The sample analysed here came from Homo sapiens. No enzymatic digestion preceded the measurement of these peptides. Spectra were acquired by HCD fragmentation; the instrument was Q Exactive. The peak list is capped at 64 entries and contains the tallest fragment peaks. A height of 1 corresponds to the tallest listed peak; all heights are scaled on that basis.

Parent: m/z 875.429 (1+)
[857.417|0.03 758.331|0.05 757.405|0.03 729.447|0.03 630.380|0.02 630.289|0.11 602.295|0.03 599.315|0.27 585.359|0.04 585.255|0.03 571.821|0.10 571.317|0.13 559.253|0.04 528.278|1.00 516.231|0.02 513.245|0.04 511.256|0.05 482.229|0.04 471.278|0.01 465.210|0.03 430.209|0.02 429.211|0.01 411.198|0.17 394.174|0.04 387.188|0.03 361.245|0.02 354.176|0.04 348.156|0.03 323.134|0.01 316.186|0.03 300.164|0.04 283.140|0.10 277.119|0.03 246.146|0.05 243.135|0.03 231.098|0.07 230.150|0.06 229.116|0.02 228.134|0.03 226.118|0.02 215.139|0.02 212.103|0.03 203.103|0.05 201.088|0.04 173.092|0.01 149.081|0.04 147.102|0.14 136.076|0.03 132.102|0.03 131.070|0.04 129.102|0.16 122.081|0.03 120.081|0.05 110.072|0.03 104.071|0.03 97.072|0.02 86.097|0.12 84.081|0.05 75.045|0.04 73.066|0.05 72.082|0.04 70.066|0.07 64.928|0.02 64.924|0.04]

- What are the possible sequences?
  FEAPGGAQV
Match confidence: fairly confident

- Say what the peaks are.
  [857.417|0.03 [precursor-H2O] 758.331|0.05 [none] 757.405|0.03 [none] 729.447|0.03 [none] 630.380|0.02 [none] 630.289|0.11 [b7] 602.295|0.03 [a7] 599.315|0.27 [y7] 585.359|0.04 [none] 585.255|0.03 [none] 571.821|0.10 [none] 571.317|0.13 [none] 559.253|0.04 [b6] 528.278|1.00 [y6] 516.231|0.02 [none] 513.245|0.04 [none] 511.256|0.05 [y6-NH3] 482.229|0.04 [none] 471.278|0.01 [none] 465.210|0.03 [none] 430.209|0.02 [none] 429.211|0.01 [none] 411.198|0.17 [int(PGGAQ)] 394.174|0.04 [none] 387.188|0.03 [none] 361.245|0.02 [none] 354.176|0.04 [none] 348.156|0.03 [b3] 323.134|0.01 [none] 316.186|0.03 [none] 300.164|0.04 [none] 283.140|0.10 [int(APGG)] 277.119|0.03 [b2] 246.146|0.05 [y2] 243.135|0.03 [none] 231.098|0.07 [none] 230.150|0.06 [none] 229.116|0.02 [none] 228.134|0.03 [y2-H2O] 226.118|0.02 [int(APG)] 215.139|0.02 [none] 212.103|0.03 [int(PGG)] 203.103|0.05 [none] 201.088|0.04 [int(EA)] 173.092|0.01 [int(EA-CO)] 149.081|0.04 [none] 147.102|0.14 [none] 136.076|0.03 [none] 132.102|0.03 [none] 131.070|0.04 [none] 129.102|0.16 [none] 122.081|0.03 [none] 120.081|0.05 [immonium F] 110.072|0.03 [none] 104.071|0.03 [none] 97.072|0.02 [none] 86.097|0.12 [none] 84.081|0.05 [none] 75.045|0.04 [none] 73.066|0.05 [none] 72.082|0.04 [immonium V] 70.066|0.07 [immonium P] 64.928|0.02 [none] 64.924|0.04 [none]]

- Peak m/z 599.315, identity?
  That peak, m/z 599.315, is y7: the last 7 residues (APGGAQV), charge 1+.

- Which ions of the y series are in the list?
  y2, y6 and y7.

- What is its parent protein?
  DNA-binding protein RFX2 (RFX2, P48378), residues 109 to 117.